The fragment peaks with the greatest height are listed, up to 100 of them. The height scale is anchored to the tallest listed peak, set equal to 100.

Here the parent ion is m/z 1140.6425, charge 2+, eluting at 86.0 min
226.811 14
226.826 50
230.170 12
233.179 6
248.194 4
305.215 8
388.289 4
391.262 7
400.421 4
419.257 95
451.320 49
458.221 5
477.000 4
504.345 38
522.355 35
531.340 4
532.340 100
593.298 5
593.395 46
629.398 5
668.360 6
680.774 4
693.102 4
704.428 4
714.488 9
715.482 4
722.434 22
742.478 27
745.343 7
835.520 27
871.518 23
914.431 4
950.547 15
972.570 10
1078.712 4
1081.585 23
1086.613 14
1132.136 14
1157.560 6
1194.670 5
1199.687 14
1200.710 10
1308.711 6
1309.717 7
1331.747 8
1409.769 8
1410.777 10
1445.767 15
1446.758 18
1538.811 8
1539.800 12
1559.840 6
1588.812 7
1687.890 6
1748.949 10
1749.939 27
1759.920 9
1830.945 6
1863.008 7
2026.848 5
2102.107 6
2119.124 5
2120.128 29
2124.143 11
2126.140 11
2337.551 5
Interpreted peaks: y1 at 451.320 | y2 at 522.355 | y3 at 593.395 | y4 at 722.434 | y5 at 835.520 | y6 at 950.547 | y7 at 1081.585 | y8 at 1194.670 | y9 at 1308.711 | y10 at 1409.769 | y11 at 1538.811 | y13 at 1748.949 | b1 at 419.257 | b2 at 532.340 | b3 at 629.398 | b4 at 742.478 | b5 at 871.518 | b6 at 972.570 | b7 at 1086.613 | b8 at 1199.687 | b10 at 1445.767 | b12 at 1687.890 | y4-H2O at 704.428 | a1 at 391.262 | a2 at 504.345 | a4 at 714.488 | p-NH3++ at 1132.136 | IETN internal at 458.221 | PIETNI internal at 668.360 | cleaved tag at 305.215 | y9 M+1 at 1309.717 | y10 M+1 at 1410.777
Best match: [+304.2071]-NLPIETNIMDLEAAK[+304.2071]
Est. probability: 99%
Modifications: a TMTpro tag on the N-terminus and a TMTpro tag on K15
Elemental formula: C88[13C]14H172N20[15N]4O31S
Calculated mass: 2279.2692 Da
Precursor error: +0.5 ppm
Bonds covered: 14 of 14
Residues the ladder does not order: none

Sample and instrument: enzyme=trypsin. Acquisition was done on Orbitrap Fusion Lumos.